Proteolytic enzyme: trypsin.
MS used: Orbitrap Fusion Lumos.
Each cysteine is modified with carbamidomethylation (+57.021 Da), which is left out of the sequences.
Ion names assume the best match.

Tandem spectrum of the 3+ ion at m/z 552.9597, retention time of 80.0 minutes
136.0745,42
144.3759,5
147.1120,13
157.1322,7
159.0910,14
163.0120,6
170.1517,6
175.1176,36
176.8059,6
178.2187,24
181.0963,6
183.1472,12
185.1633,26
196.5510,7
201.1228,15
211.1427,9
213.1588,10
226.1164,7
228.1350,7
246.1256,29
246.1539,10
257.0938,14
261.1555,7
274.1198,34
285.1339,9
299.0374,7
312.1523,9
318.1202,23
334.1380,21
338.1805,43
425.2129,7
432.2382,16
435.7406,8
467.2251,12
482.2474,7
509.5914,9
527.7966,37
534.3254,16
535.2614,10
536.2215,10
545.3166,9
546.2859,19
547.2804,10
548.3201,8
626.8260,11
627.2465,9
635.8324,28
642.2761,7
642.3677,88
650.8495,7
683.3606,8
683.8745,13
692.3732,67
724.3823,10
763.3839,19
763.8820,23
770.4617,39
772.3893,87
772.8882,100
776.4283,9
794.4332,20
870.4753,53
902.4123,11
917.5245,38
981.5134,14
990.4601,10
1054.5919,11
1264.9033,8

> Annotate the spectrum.
y1+ (175.1176), y2+ (246.1539), y4+ (545.3166), y5+ (642.3677), y6+ (770.4617), y7+ (917.5245), y8+ (1054.5919), y8++ (527.7966), y10++ (635.8324), y11++ (692.3732), y12++ (772.3893), b2+ (274.1198), y10-H2O++ (626.8260), y12-H2O++ (763.3839), y12-NH3++ (763.8820), a2+ (246.1256), precursor-NH3+++ (547.2804), internal PL-CO (183.1472), internal PL (211.1427), internal HF (285.1339), imm(W) (159.0910), y12++ iso1 (772.8882)

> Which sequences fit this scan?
{"ICLTDHFKPLWAR": "99%"}